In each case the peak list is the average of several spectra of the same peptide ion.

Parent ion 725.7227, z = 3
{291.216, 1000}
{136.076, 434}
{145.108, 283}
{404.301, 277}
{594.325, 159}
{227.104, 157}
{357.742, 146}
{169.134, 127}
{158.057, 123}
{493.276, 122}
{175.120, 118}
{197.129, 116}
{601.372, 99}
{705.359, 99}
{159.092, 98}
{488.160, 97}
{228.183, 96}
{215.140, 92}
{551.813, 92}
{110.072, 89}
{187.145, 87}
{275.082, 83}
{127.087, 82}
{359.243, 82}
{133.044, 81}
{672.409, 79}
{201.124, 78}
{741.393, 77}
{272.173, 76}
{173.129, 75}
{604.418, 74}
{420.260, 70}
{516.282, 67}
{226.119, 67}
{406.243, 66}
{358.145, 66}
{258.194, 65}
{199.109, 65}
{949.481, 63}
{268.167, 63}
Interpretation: (itraq4)-ITLEDLEDSWDK(itraq4)GIPR
Certainty: 0.90
Competing matches: none
Modified residues: an iTRAQ 4-plex tag on the N-terminus and an iTRAQ 4-plex tag on K12 | Molecular formula: C91[13C]6H155N23[15N]2O31 | Cleavages seen: 7 of 15 | Order taken from the database: L3-E4, D5-D8, S9-D11, K12-I14
Annotation:
175.120 y(1)
272.173 y(2)
357.742 y(5) 2+
551.813 y(8) 2+
258.194 b(1)
359.243 b(2)
601.372 b(4)
159.092 immonium W
145.108 cleaved tag

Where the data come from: The material is from Plasmodium falciparum. Ions fragmented via HCD.